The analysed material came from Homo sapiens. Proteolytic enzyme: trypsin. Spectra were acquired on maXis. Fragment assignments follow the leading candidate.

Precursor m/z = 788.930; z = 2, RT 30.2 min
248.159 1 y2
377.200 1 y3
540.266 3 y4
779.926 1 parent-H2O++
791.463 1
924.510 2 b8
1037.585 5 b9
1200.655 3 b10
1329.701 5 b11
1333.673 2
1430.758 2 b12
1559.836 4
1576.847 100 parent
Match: RPWNVASLIYETK, probability 0.90
Modifications: none | Elemental formula: C73H113N19O20 | Theoretical neutral mass: 1575.8409 Da | Matched intensity: 95% | Cleavages seen: 5 of 12 | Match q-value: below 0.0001 | Organism: Homo sapiens | Neutral mass: 1575.845 Da | Order taken from the database: R1-L8